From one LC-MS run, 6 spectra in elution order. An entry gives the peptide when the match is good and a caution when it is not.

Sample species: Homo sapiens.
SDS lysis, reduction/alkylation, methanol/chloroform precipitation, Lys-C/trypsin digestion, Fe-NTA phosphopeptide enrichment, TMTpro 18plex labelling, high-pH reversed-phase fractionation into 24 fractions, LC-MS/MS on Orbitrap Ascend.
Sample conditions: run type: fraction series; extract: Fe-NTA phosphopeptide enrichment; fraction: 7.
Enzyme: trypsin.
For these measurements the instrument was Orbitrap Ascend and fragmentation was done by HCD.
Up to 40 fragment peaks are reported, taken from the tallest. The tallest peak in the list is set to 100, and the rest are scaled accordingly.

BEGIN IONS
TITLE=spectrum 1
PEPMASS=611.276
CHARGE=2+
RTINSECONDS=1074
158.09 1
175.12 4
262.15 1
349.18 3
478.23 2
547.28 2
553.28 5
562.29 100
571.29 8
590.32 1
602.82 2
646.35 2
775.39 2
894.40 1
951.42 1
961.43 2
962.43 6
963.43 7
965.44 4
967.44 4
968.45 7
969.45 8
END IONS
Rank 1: [+304.2071]-GTGGS[+79.9663]ESSR
Certainty: favoured, 70%
Alternative assignments: [+304.2071]-GT[+79.9663]GGSESSR [outside chance, 30%]
Same sequence; the site is what is uncertain.
Source protein: SUN domain-containing protein 2 (SUN2, Q9UH99)
Fragment matches, assuming the first: prec-H3PO4^2+ (562.29), y1 (175.12), y3 (349.18), b6-H3PO4 (775.39), b5-H3PO4 (646.35), y4 (478.23), y1-NH3 (158.09), y2 (262.15)

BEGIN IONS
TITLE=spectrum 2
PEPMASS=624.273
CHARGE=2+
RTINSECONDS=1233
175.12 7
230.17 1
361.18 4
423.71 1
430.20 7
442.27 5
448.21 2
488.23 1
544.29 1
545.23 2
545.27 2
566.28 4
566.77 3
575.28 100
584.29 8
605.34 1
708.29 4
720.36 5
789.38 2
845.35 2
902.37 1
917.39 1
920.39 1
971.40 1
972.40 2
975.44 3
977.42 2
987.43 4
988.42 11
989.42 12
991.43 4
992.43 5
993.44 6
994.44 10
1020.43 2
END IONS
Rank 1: [+304.2071]-HYDS[+79.9663]GER
Certainty: secure, 99%
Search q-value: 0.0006 | Source protein: ATPase PAAT (PAAT, Q9H8K7)
Fragment matches: prec-H3PO4^2+ (575.28), y4-H3PO4 (430.20), y1 (175.12), b3 (720.36), b1 (442.27), y3 (361.18), y6-H3PO4 (708.29), b6-H3PO4 (975.44), b4-H3PO4 (789.38), y5-H3PO4 (545.23), b2 (605.34), b6-H3PO4^2+ (488.23), b5-H3PO4^2+ (423.71)

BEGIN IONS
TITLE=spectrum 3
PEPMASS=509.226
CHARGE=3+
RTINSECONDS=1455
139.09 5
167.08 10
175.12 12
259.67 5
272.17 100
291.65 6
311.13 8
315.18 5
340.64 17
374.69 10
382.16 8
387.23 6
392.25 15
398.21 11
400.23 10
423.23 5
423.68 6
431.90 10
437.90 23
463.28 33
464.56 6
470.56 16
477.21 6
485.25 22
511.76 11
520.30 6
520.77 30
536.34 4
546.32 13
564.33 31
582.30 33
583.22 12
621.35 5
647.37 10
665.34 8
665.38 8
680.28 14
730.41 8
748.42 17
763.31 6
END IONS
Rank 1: [+304.2071]-SATTT[+79.9663]PSGS[+79.9663]PR
Certainty: secure, 98%
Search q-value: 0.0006 | Source protein: AP2-associated protein kinase 1 (AAK1, Q2M2I8)
Fragment matches: y2 (272.17), b2 (463.28), y6-H3PO4 (582.30), b3 (564.33), y5-H3PO4 (485.25), b5-H3PO4 (748.42), y6^2+ (340.64), b1 (392.25), y6 (680.28), b3-H2O (546.32), y5 (583.22), y1 (175.12), y4-H3PO4 (398.21), b4-H2O (647.37), b4 (665.38), y7-H3PO4^2+ (382.16), y6-H3PO4^2+ (291.65), y7-H3PO4 (763.31), a3 (536.34)

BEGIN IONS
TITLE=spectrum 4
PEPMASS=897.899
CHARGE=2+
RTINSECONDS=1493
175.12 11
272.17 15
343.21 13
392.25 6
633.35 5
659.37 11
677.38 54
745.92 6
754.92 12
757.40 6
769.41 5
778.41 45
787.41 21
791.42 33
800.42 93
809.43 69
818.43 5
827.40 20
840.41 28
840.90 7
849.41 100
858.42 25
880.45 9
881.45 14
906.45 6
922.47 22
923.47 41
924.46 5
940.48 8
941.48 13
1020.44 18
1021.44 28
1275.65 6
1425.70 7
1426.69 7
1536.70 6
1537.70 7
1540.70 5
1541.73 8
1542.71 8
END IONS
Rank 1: [+304.2071]-STTT[+79.9663]PPRC[+57.0215]S[+79.9663]PAR
Certainty: favoured, 75%
Alternative assignments: [+304.2071]-ST[+79.9663]TTPPRC[+57.0215]S[+79.9663]PAR [outside chance, 5%]; [+304.2071]-STT[+79.9663]TPPRC[+57.0215]S[+79.9663]PAR [outside chance, 5%]
Same sequence; the site is what is uncertain.
Source protein: Helicase SRCAP (SRCAP, Q6ZRS2)
Fragment matches, assuming the first: b4-H3PO4 (677.38), y8-H3PO4 (922.47), y8 (1020.44), y3 (343.21), y1 (175.12), b1 (392.25)

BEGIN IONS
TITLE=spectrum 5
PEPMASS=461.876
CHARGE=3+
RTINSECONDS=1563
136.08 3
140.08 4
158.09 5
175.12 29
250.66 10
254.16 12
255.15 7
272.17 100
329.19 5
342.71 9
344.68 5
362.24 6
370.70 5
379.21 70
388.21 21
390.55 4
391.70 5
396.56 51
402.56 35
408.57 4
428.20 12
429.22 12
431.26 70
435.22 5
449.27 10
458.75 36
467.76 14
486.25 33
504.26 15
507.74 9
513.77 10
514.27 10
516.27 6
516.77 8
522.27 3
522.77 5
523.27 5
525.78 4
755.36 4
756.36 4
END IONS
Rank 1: [+304.2071]-GS[+79.9663]PRYS[+79.9663]PR
Certainty: secure, 99%
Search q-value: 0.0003 | Source protein: Serine/arginine-rich splicing factor 1 (SRSF1, Q07955)
Fragment matches: y2 (272.17), b2-H3PO4 (431.26), y6-H3PO4^2+ (379.21), y1 (175.12), y4-H3PO4 (504.26), y2-H2O (254.16), y6^2+ (428.20), prec-H3PO4^3+ (429.22), b4-H3PO4^2+ (342.71), b6-H3PO4^2+ (507.74), y2-NH3 (255.15), b1 (362.24), y1-NH3 (158.09), b4^2+ (391.70), Imm-Y (136.08)

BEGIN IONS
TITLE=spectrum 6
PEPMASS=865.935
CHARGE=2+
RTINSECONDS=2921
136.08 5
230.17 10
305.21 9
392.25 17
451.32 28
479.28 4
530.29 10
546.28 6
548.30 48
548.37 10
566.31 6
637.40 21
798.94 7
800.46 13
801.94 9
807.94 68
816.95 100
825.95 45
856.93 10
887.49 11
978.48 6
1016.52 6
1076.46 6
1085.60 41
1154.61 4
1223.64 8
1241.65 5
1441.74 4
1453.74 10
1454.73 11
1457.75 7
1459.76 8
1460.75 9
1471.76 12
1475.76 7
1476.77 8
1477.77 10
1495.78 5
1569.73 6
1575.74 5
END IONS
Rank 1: [+304.2071]-SSS[+79.9663]PTSYWK[+304.2071]
Certainty: probable, 90%
Alternative assignments: [+304.2071]-SSSPT[+79.9663]SYWK[+304.2071] [outside chance, 5%]
Same sequence; the site is what is uncertain.
Source protein: Unconventional myosin-XVIIIa (MYO18A, Q92614)
Fragment matches, assuming the first: prec-H3PO4^2+ (816.95), b3-H3PO4 (548.30), y6 (1085.60), y1 (451.32), y2 (637.40), b1 (392.25), y3 (800.46), y4 (887.49), prec-H2O^2+ (856.93), whole tag (305.21), b7-H2O (1076.46), y8-H3PO4 (1241.65), Imm-Y (136.08), y7-H3PO4 (1154.61), b2 (479.28)